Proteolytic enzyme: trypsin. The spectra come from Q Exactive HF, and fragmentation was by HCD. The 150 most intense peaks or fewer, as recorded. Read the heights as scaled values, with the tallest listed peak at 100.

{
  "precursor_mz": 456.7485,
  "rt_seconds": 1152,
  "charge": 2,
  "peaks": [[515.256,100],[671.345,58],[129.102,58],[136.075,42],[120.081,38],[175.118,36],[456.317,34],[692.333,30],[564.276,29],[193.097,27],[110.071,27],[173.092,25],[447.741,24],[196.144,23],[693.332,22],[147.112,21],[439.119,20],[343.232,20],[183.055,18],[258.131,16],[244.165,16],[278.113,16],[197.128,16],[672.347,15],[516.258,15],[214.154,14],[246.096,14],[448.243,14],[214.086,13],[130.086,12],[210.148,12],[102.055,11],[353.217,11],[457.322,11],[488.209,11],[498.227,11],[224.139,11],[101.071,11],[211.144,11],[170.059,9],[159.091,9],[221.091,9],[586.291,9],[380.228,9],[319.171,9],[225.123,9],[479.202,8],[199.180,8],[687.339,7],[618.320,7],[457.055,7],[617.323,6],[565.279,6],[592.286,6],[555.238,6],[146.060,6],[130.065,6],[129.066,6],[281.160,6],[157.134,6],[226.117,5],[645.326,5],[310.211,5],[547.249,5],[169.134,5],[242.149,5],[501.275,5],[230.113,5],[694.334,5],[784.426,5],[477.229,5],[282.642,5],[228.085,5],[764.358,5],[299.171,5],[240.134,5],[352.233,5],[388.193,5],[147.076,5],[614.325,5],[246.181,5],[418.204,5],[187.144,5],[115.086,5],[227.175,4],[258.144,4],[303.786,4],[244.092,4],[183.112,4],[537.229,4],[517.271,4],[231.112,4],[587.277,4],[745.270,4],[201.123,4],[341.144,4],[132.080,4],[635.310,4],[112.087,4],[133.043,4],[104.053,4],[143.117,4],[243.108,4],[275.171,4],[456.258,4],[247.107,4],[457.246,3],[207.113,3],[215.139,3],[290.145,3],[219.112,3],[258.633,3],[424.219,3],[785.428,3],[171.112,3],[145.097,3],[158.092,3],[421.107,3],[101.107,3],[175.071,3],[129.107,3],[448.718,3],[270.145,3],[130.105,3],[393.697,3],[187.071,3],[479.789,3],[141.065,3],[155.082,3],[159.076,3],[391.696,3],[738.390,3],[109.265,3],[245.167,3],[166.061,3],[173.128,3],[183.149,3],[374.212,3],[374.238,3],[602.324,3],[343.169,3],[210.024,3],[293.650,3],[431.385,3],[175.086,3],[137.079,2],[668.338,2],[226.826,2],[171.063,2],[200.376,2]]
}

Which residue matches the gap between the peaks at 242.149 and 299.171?
Subtraction gives 57.022, which matches the residue mass of glycine (G) (57.021).

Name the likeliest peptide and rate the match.
1. QLGVPQDR | confident, 99%

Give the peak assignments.
mz,ion
175.118,y1
290.145,y2
418.204,y3
515.256,y4
258.131,y4^2
614.325,y5
671.345,y6
784.426,y7
242.149,b2
299.171,b3
158.092,y1-NH3
498.227,y4-NH3
224.139,b2-H2O
225.123,b2-NH3
281.160,b3-H2O
380.228,b4-H2O
101.071,a1
214.154,a2
447.741,parent-H2O^2
341.144,int PQD
112.087,imm R-NH3
258.633,y4^2+i
448.243,parent-H2O^2+i
516.258,y4+i
672.347,y6+i
785.428,y7+i

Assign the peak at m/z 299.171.
m/z 299.171 = b3; the first 3 residues (QLG), charge 1+.